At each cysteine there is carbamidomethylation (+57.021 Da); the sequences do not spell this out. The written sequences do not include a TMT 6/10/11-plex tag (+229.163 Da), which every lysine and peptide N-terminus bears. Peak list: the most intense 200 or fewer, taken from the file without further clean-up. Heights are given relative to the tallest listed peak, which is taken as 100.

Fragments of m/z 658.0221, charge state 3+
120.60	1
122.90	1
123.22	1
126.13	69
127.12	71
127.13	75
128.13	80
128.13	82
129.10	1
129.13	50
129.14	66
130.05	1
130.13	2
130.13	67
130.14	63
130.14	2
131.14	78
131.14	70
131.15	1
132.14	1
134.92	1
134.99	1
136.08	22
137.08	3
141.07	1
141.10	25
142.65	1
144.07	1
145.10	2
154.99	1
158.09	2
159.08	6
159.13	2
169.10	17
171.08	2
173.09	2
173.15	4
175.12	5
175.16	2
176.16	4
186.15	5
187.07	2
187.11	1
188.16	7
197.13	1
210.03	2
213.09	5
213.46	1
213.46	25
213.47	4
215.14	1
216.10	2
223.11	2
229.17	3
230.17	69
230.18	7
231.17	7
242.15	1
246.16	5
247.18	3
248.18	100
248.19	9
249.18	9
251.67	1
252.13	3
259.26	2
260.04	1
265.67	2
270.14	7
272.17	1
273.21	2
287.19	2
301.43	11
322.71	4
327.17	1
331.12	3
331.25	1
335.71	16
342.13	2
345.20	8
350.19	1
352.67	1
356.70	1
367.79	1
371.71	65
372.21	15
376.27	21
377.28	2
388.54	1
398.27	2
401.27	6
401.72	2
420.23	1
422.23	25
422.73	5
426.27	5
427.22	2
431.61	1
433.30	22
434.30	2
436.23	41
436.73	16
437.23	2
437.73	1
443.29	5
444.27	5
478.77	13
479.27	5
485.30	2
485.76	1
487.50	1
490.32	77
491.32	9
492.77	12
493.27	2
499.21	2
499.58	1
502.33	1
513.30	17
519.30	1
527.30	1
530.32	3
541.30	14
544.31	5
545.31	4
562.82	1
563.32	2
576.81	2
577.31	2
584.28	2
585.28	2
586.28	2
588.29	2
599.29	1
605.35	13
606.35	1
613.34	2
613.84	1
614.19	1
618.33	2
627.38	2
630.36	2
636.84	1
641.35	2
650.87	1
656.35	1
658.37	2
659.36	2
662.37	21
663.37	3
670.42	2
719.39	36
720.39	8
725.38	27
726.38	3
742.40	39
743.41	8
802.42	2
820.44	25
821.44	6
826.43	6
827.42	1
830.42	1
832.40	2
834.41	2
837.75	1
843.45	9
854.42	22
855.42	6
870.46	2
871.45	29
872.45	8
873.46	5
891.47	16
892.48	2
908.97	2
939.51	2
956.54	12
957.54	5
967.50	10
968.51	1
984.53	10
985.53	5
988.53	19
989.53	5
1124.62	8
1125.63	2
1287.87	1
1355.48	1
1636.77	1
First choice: GRSPDELPATGGDGGK
Confidence: firm
Elemental formula: C77[13C]8H140N22[15N]2O29 | Mass error: +0.9 ppm | Share of listed intensity explained: 79% | Backbone bonds with an ion: 15 of 15 | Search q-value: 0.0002 | Protein match: Protein diaphanous homolog 1 (Diaph1, O08808) | Residues: 20-35 | Species: Mus musculus | Residues the ladder does not order: none
Ion assignments: y1 +K = 376.27, y2 +G = 433.30, y3 +G = 490.32, y4 +D = 605.35, y5 +G = 662.37, y6 +G = 719.39, y7 +T = 820.44, y8 +A = 891.47, y9 +P = 988.53, b1 +G = 287.19, b2 +R = 443.29, b3 +S = 530.32, b3++ = 265.67, b4 +P = 627.38, b5 +D = 742.40, b5++ = 371.71, b6 +E = 871.45, b6++ = 436.23, b7 +L = 984.53, b7++ = 492.77, b8++ +P = 541.30, b9++ +A = 576.81, y7-H2O = 802.42, y7-H2O++ = 401.72, y9-H2O++ = 485.76, b2-NH3 = 426.27, b3-NH3 = 513.30, b5-NH3 = 725.38, b6-NH3 = 854.42, b6-H2O++ = 427.22, b7-NH3 = 967.50, b10-H2O++ = 618.33, a3 = 502.33, a6 = 843.45, a7 = 956.54, internal-TG-H2O = 141.07, internal-PA-CO = 141.10, internal-AT-CO = 145.10, internal-TG = 159.08, internal-PA = 169.10, internal-AT = 173.09, internal-PD = 213.09, internal-TGG = 216.10, internal-PAT-H2O = 252.13, internal-PAT = 270.14, internal-PATG = 327.17, internal-TGGD = 331.12, internal-PDE = 342.13, internal-PATGGD = 499.21, cleaved tag = 230.17, reporter ion = 126.13, reporter ion = 127.12, reporter ion = 127.13, reporter ion = 128.13, reporter ion = 128.13, reporter ion = 129.13, reporter ion = 129.14, reporter ion = 130.13, reporter ion = 130.13, reporter ion = 130.14, reporter ion = 130.14, reporter ion = 131.14, reporter ion = 131.14, reporter ion = 131.15, reporter ion isotope = 132.14, cleaved tag isotope = 231.17, b5++ isotope = 372.21, y1 isotope = 377.28, y2 isotope = 434.30, b6++ isotope = 436.73, b6++ 2nd isotope = 437.23, y3 isotope = 491.32, b7++ isotope = 493.27, b9++ isotope = 577.31, y4 isotope = 606.35, y5 isotope = 663.37, y6 isotope = 720.39, b5-NH3 isotope = 726.38, b5 isotope = 743.41, y7 isotope = 821.44, b6-NH3 isotope = 855.42, b6 isotope = 872.45, b6 2nd isotope = 873.46, y8 isotope = 892.48, a7 isotope = 957.54, b7-NH3 isotope = 968.51, b7 isotope = 985.53, y9 isotope = 989.53

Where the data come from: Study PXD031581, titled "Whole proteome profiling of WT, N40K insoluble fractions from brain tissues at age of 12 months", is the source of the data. Organism(s): Mus musculus. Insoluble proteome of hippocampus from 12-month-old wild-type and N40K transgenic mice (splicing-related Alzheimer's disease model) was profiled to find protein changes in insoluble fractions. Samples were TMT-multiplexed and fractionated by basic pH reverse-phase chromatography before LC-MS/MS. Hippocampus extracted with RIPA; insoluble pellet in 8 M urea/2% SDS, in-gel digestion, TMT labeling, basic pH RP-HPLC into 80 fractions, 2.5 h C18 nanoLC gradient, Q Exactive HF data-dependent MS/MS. Conditions of this sample: run type: fraction series; material: hippocampus; time: 12 months of age; extract: RIPA-insoluble fraction (8 M urea, 2% SDS); tmt mix: wild type and N40K transgenic; fraction: 28. Protease for the digest: trypsin. The fragmentation method was HCD, and the measurements were made on Q Exactive HF.